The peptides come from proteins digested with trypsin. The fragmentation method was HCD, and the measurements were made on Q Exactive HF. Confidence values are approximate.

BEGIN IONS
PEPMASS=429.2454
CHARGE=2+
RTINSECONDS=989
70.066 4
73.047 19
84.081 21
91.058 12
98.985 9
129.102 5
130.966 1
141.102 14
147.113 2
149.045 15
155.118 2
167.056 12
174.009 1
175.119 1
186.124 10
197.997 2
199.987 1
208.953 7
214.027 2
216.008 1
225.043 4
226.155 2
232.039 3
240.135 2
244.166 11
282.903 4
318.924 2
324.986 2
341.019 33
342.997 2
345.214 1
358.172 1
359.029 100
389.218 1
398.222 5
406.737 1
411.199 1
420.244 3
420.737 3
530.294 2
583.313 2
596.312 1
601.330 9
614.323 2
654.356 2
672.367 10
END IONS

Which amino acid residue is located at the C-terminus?
K, that is, lysine.

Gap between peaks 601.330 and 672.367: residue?
That is a gap of 71.037, so it matches alanine (A) (residue mass 71.037).

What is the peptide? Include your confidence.
[+57.0215]-KAAGGATPK
ID confidence: 0.90
Also possible: nothing close

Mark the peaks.
70.066,imm. P
84.081,imm. K-17
129.102,y1-18
147.113,y1
186.124,b1
226.155,y2-18
240.135,b2-17
244.166,y2
345.214,y3
420.244,prec-18(2+)
530.294,y6
596.312,b7-18
601.330,y7
614.323,b7
654.356,y8-18
672.367,y8